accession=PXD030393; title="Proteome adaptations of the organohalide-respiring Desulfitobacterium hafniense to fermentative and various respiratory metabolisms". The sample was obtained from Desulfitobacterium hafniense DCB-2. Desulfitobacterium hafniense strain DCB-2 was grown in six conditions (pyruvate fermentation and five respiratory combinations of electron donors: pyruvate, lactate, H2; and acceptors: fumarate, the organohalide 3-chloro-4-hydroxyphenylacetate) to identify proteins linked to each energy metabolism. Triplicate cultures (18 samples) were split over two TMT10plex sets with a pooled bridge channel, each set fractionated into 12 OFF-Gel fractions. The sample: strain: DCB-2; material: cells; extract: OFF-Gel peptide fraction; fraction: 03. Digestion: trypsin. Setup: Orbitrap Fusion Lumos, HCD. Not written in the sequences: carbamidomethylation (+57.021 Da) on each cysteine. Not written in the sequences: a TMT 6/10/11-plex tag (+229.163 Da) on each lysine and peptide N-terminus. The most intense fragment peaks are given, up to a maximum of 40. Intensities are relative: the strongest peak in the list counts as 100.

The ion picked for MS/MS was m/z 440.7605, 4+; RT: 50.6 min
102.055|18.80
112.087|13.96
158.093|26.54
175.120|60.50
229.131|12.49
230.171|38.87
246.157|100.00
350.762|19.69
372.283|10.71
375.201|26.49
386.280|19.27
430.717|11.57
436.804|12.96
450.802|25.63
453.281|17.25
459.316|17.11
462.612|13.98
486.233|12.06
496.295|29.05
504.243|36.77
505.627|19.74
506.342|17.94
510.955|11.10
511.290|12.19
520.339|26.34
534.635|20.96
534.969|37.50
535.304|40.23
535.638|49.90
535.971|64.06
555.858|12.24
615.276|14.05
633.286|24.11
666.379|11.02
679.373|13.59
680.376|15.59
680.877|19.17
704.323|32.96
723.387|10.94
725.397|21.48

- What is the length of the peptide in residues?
  Its length is 11 residues.

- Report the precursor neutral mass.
  1759.013 Da, i.e. (m/z − 1.00728) × 4.

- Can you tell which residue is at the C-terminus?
  That is arginine (R).

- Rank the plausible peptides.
  IKAERAEEEAR - very strong

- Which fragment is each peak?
  102.055 immonium E; 112.087 immonium R-NH3; 158.093 y1-NH3; 175.120 y1; 229.131 y2-NH3; 230.171 tag ion; 246.157 y2; 350.762 b2++; 375.201 y3; 386.280 b3++; 430.717 y7++; 450.802 b4++; 462.612 b8+++; 486.233 y4-H2O; 504.243 y4; 505.627 b9+++; 520.339 b5-NH3++; 555.858 b6-NH3++; 615.276 y5-H2O; 633.286 y5; 704.323 y6

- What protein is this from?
  Global transcriptional regulator CodY (codY, B8FRG7), residues 159 to 169.